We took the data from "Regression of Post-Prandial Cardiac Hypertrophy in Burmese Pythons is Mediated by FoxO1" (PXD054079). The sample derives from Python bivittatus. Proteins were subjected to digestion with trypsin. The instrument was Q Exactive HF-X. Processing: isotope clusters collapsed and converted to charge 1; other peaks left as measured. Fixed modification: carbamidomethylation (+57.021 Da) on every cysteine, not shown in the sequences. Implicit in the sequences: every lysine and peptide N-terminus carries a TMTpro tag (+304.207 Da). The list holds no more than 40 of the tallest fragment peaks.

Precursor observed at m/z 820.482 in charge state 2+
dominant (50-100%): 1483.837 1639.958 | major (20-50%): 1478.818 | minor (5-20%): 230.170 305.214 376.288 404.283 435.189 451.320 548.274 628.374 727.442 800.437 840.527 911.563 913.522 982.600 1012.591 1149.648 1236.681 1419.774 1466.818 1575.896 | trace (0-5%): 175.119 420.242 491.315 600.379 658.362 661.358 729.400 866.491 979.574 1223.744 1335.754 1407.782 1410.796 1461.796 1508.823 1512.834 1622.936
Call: VSHVLAALQAGNR (prob. 99%)
PTMs: only the fixed ones
Elemental formula: C65[13C]7H123N21[15N]2O20
Monoisotopic mass: 1638.9490 Da
Explained intensity: 55%
Bond coverage: 9 of 12
Protein's organism: Python bivittatus
Measured neutral mass: 1638.949 Da
Residues whose order the peaks leave open: L8-Q9, A10-N12
Ion assignments: 175.119 (y1+ +R), 658.362 (y6+), 729.400 (y7+ +A), 800.437 (y8+ +A), 913.522 (y9+ +L), 1012.591 (y10+ +V), 1149.648 (y11+ +H), 1236.681 (y12+ +S), 404.283 (b1+ +V), 491.315 (b2+ +S), 628.374 (b3+ +H), 727.442 (b4+ +V), 840.527 (b5+ +L), 911.563 (b6+ +A), 982.600 (b7+ +A), 1223.744 (b9+ +LQ), 376.288 (a1+), 600.379 (a3+), 1639.958 (precursor+), 305.214 (tag ion)